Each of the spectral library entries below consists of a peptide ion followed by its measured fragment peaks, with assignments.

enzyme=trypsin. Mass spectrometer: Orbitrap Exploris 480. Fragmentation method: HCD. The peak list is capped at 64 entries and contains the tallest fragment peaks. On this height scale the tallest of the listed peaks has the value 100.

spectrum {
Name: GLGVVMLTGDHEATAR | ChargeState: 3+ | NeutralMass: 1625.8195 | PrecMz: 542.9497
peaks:
107.170 (int. 6), 110.072 (int. 9) <H immonium>, 120.082 (int. 8)
129.103 (int. 72) <internal-GV-CO>, 136.077 (int. 22), 143.119 (int. 100) <a2>
147.113 (int. 11), 155.118 (int. 9), 157.099 (int. 13) <internal-GV>
160.015 (int. 6), 171.114 (int. 49) <b2>, 175.121 (int. 11) <y1>
187.109 (int. 26), 203.123 (int. 27) <internal-VM-CO>, 207.115 (int. 10)
211.145 (int. 8), 215.104 (int. 13), 217.140 (int. 11)
228.136 (int. 40) <b3>, 231.119 (int. 25) <internal-VM>, 233.131 (int. 17)
256.168 (int. 28) <internal-GVV>, 286.143 (int. 8), 299.212 (int. 24) <a4>
327.206 (int. 13) <b4>, 342.678 (int. 10) <y6++>, 387.211 (int. 7) <internal-GVVM>
413.245 (int. 15), 418.244 (int. 15) <y4>, 428.700 (int. 14) <y8++>
461.768 (int. 26), 479.225 (int. 42) <y9++>, 526.761 (int. 9) <y10-H2O++>
535.768 (int. 57) <y10++>, 536.947 (int. 15) <precursor-H2O+++>, 547.288 (int. 20) <y5>
562.307 (int. 7), 588.320 (int. 8), 592.281 (int. 11) <y11-H2O++>
601.287 (int. 56) <y11++>, 650.823 (int. 66) <y12++>, 684.343 (int. 36) <y6>
687.389 (int. 33), 728.867 (int. 13) <y14++>, 729.379 (int. 10)
799.373 (int. 9) <y7>, 800.475 (int. 11), 825.481 (int. 45)
856.393 (int. 50) <y8>, 871.536 (int. 15), 899.500 (int. 9)
957.443 (int. 72) <y9>, 1070.527 (int. 43) <y10>, 1201.552 (int. 13)
1202.570 (int. 8)
}
Confidence in the match: 99%